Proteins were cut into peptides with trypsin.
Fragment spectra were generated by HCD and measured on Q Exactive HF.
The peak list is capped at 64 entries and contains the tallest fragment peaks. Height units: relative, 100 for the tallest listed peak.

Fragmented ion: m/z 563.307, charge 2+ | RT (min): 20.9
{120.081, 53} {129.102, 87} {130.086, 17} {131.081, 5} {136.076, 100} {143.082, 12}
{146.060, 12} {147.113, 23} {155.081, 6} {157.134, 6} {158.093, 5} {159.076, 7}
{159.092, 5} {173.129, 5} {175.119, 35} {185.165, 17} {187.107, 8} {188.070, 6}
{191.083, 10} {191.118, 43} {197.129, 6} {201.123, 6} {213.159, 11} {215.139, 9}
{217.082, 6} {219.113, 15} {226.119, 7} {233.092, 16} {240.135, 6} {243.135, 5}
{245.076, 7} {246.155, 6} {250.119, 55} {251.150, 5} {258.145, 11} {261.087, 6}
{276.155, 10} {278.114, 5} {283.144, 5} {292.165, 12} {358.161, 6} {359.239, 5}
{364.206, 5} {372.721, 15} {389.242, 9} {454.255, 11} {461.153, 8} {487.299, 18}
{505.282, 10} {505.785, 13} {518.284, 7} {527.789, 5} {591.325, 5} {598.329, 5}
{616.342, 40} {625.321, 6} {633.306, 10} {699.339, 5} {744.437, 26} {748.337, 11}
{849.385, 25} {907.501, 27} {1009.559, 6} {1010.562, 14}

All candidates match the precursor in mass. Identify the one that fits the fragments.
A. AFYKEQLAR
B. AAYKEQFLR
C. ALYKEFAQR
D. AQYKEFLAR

A. Counting the matched b and y ions gives 11 for A, 3 for B, 2 for C and 4 for D.

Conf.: 0.99
Assignments:
* 120.081 = imm F
* 136.076 = imm Y
* 158.093 = y1-NH3
* 175.119 = y1
* 191.118 = a2
* 219.113 = b2
* 240.135 = KE-H2O internal
* 246.155 = y2
* 258.145 = KE internal
* 292.165 = YK internal
* 359.239 = y3
* 364.206 = y6-NH3 2+
* 372.721 = y6 2+
* 454.255 = y7 2+
* 487.299 = y4
* 527.789 = y8 2+
* 598.329 = y5-H2O
* 616.342 = y5
* 744.437 = y6
* 907.501 = y7